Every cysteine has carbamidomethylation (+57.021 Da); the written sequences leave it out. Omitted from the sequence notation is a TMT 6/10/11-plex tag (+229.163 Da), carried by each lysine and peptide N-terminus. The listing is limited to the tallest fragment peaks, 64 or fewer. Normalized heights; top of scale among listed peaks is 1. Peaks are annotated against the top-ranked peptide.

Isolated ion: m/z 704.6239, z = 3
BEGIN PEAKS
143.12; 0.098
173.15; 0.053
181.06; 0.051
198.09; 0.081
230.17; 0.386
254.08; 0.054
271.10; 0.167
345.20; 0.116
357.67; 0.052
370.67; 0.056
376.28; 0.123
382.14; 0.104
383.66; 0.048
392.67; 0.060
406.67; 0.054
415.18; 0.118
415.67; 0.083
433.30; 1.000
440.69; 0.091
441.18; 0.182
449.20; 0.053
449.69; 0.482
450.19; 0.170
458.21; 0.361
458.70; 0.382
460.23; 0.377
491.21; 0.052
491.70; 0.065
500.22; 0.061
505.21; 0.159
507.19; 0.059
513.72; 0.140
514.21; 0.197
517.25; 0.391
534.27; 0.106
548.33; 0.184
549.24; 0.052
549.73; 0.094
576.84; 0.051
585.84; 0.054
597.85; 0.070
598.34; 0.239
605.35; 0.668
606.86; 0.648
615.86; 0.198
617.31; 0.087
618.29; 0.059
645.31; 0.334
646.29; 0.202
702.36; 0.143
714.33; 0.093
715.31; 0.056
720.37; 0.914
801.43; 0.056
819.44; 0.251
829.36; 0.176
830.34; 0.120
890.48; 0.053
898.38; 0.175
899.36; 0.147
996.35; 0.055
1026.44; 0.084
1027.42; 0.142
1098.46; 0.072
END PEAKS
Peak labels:
mz,ion
376.28,y1 +K
433.30,y2 +G
548.33,y3 +D
605.35,y4 +G
720.37,y5 +D
819.44,y6 +V
890.48,y7 +A
345.20,b1 +D
460.23,b2 +D
517.25,b3 +G
645.31,b4 +Q
702.36,y5-18
801.43,y6-18
714.33,b5-98
829.36,b6-98
996.35,b7-98
617.31,a4
230.17,whole tag
Call: DDGQS(ph)DS(ph)QAVDGDGK [0.99]
Error: -0.0 ppm
Bond coverage: 11 of 14
Residues whose order the peaks leave open: S5-Q8

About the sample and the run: Biological source: Mus musculus.